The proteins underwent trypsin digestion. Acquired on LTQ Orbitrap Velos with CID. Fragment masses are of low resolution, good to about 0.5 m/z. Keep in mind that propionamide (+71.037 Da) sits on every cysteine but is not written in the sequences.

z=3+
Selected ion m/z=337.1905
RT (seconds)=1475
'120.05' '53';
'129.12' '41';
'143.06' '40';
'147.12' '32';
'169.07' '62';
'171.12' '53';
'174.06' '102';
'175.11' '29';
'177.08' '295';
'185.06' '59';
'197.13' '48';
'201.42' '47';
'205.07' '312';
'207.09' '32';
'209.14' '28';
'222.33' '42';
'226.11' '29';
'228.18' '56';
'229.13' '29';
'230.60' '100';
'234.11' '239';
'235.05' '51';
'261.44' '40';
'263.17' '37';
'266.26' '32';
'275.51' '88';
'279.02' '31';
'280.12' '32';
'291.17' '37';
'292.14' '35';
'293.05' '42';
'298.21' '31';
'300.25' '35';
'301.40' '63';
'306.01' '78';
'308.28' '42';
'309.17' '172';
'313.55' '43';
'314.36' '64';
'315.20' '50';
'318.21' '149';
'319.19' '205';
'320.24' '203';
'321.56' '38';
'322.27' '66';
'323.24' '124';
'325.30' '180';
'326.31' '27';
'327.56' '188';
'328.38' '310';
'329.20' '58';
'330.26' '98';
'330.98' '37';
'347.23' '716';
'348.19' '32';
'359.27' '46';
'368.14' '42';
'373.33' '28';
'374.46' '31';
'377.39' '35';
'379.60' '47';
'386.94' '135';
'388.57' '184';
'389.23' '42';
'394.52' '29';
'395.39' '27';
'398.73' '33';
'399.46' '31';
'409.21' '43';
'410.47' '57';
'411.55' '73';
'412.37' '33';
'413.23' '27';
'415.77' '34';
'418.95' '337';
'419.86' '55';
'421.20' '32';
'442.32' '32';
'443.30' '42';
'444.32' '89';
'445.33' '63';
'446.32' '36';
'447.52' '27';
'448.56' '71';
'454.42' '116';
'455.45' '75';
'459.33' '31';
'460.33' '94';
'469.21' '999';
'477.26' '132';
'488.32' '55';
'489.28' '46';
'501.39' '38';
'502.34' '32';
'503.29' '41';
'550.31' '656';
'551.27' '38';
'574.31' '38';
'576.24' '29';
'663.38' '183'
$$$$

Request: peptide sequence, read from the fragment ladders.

Precursor m/z = 337.1905, charge = 3+, neutral mass = 1008.550 Da.

Here is the y series, read from the C-terminus and starting from water plus a proton (19.018):
y1 147.12: +128.10 = K/Q
y2 234.11: +86.99 = S
y3 347.23: +113.12 = L/I
y4 460.33: +113.10 = L/I
What remains between the final y ion and the whole peptide (MH+)? 549.23 = a gap of unknown composition

The b series is read from the N-terminus and starts from a proton (1.007):
b? 421.20: +420.19 = a gap of unknown composition
b? 550.31: +129.11 = E
b? 663.38: +113.07 = L/I
Interval from the last b ion to the full peptide (MH+ less H2O): 328.17 = a gap of unknown composition

Sequence with mass gaps: [420.19 Da]ELLS(K/Q). Each L may be isoleucine.

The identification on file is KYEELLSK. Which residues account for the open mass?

- KYE: calculated 420.201, observed 420.19
Whole peptide: calculated 1008.549 Da, measured 1008.550.

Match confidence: confident
Marked peaks: {"147.12": "y1", "234.11": "y2", "347.23": "y3", "460.33": "y4", "230.60": "y4++", "421.20": "b3", "550.31": "b4", "275.51": "b4++", "663.38": "b5", "330.26": "y3-NH3", "323.24": "b5-H2O++", "551.27": "b4 isotope"}